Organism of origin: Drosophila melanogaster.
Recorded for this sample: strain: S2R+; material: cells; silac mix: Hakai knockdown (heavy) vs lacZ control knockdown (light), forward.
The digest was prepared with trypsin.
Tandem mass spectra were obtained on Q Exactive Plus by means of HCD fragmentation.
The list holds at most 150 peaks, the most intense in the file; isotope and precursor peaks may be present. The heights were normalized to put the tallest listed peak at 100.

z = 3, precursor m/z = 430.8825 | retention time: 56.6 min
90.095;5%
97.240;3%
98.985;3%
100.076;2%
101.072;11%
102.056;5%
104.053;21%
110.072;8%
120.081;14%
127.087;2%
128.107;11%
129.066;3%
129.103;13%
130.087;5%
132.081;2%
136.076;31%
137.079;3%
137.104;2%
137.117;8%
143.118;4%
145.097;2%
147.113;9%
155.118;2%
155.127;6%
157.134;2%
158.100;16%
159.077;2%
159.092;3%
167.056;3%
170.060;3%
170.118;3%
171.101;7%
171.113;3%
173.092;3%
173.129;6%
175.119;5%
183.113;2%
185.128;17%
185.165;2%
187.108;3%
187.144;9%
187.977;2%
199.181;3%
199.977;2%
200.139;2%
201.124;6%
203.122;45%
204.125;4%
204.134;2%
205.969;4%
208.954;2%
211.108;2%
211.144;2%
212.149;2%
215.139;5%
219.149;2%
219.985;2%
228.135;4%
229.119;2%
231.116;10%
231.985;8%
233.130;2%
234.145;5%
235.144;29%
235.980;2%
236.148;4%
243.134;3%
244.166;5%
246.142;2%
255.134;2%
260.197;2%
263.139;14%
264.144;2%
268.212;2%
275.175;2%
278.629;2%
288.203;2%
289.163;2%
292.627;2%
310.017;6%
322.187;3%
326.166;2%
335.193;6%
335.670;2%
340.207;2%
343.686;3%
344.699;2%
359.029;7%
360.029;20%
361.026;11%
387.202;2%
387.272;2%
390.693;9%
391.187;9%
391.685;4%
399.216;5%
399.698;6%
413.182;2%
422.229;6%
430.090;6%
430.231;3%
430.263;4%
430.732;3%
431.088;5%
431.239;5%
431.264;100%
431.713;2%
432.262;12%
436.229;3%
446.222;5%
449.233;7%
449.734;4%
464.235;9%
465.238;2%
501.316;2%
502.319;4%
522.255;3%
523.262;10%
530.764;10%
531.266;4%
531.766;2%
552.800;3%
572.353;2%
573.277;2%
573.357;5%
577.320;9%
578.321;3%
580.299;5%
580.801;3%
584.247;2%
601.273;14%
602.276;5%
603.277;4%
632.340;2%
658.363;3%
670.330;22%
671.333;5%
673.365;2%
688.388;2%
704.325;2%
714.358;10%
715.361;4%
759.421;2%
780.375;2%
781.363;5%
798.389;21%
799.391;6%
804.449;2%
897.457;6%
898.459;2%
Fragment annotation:
101.072,immonium Q
104.053,immonium M
110.072,immonium H
120.081,immonium F
136.076,immonium Y
137.079,immonium Y 13C
185.128,y1
203.122,a2
204.125,a2 13C
231.116,b2
322.187,y2
335.670,y5^2+
387.202,y9^3+
390.693,y6-H2O^2+
391.187,y6-NH3^2+
391.685,y6-NH3^2+ 13C
399.698,y6^2+
436.229,y3
449.233,y7^2+
449.734,y7^2+ 13C
522.255,y8-NH3^2+
523.262,y4
530.764,y8^2+
531.266,y8^2+ 13C
531.766,y8^2+ 13C2
580.299,y9^2+
580.801,y9^2+ 13C
670.330,y5
671.333,y5 13C
780.375,y6-H2O
781.363,y6-NH3
798.389,y6
799.391,y6 13C
897.457,y7
898.459,y7 13C
Rank 1: MVYVQFSNHR(+10) (prob. 99%)
PTMs: a heavy SILAC label on R10 | Precursor error: +3.3 ppm | Explained intensity: 35% | Cleavages seen: 9 of 9 | Protein's organism: Drosophila melanogaster | Order not fixed by the main ion series: none